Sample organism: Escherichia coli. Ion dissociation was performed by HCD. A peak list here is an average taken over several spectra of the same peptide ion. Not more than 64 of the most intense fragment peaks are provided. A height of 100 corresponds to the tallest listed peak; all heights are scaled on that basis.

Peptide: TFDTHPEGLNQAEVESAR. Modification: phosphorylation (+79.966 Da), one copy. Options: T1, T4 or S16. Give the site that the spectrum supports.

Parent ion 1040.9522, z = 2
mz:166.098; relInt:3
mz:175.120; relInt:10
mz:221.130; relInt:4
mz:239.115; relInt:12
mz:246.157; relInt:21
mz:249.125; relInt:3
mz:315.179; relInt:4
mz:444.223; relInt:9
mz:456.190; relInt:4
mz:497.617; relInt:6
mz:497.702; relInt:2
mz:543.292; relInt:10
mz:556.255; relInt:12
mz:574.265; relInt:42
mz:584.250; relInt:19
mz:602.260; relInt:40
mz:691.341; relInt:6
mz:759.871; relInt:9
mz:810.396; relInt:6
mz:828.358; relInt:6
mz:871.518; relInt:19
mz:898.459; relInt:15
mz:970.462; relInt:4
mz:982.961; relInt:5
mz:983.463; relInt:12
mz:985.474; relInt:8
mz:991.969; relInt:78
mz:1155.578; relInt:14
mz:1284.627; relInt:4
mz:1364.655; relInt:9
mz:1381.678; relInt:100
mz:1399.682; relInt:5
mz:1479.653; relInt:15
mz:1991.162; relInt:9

The assignment to S16 agrees with b5 at 602.260, b7 at 828.358 and y13 at 1479.653, while the assignment to T4 does not. For b5 at 602.260, b7 at 828.358 and y13 at 1479.653, S16 gives a match and placement on T1 gives none. The site is S16, that is, TFDTHPEGLNQAEVES[Phospho]AR.

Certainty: 99%
Explained peaks: {"1381.678": "y13-H3PO4", "991.969": "parent-H3PO4(2+)", "574.265": "a5", "602.260": "b5", "246.157": "y2", "584.250": "b5-H2O", "1479.653": "y13", "1155.578": "y11-H3PO4", "239.115": "internal TH", "543.292": "y5-H3PO4", "175.120": "y1", "444.223": "y4-H3PO4", "759.871": "y14-H3PO4(2+)", "985.474": "y9-H3PO4", "691.341": "y13-H3PO4(2+)", "810.396": "y15-H3PO4(2+)", "828.358": "b7", "221.130": "a2", "315.179": "y3-H3PO4", "1284.627": "y12-H3PO4", "249.125": "b2"}